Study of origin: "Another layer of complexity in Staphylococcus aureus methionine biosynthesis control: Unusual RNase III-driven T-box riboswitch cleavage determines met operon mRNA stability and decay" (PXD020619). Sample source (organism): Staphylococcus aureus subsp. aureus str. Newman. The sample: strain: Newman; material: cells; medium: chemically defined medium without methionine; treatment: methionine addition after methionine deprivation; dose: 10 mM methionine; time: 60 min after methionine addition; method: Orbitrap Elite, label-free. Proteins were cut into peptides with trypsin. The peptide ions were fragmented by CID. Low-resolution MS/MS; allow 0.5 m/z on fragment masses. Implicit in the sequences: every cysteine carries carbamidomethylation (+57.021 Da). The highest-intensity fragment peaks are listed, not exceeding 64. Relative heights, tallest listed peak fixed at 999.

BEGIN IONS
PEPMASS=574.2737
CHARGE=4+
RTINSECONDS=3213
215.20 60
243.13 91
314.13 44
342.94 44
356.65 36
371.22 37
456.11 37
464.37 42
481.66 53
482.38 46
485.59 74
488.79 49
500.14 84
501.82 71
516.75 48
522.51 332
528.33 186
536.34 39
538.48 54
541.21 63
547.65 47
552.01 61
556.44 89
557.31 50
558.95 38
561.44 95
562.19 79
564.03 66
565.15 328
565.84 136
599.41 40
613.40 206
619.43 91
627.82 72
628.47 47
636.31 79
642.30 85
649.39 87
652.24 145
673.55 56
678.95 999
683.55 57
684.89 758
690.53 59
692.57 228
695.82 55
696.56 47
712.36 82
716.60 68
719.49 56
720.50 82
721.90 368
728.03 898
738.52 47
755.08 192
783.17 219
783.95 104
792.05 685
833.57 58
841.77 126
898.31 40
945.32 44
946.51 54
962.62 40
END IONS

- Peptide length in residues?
  Residues: 19.

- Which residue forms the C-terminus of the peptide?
  The residue is lysine (K).

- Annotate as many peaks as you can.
    627.82 y10^2+
  692.57 y11^2+ +E
  728.03 y12^2+ +A
  792.05 y13^2+ +Q
  841.77 y14^2+ +V
  561.44 y14^3+
  962.62 y16^2+ +EL
  642.30 y16^3+
  243.13 b2 +IE
  371.22 b3 +Q
  500.14 b4 +E
  613.40 b5 +L
  712.36 b6 +V
  215.20 a2
  528.33 y8^2+ or y13^3+

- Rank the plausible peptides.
  IEQELVQAEQAQHDHDFEK
Confidence: high

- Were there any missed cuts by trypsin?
  The peptide contains none.

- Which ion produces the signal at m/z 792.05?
  m/z 792.05 corresponds to y13^2+, i.e. the last 13 residues (QAEQAQHDHDFEK), charge 2+.